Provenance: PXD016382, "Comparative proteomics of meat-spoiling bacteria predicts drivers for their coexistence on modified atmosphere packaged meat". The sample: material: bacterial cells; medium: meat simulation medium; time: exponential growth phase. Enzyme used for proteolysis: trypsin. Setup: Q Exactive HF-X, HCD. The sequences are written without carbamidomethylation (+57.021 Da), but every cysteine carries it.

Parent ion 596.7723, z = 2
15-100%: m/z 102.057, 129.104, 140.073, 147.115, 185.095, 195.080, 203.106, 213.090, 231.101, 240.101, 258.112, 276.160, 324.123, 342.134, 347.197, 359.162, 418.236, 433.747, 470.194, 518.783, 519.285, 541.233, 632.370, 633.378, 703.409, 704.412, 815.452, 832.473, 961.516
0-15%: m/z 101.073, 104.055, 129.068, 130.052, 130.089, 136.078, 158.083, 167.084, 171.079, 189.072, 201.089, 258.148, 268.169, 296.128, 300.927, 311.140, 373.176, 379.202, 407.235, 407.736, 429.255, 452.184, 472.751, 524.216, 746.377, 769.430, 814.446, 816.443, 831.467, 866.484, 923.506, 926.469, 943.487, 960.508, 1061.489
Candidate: MGEELEQNDK 0.90
Mods: none
Chemical formula: C47H77N13O21S
Share of listed intensity explained: 6%
Peak labels: y1 (147.115) | y3-NH3 (359.162) | y1-NH3 (130.089) | imm. M (104.055) | b2 (189.072) | y9 (1061.489) | y6 (746.377)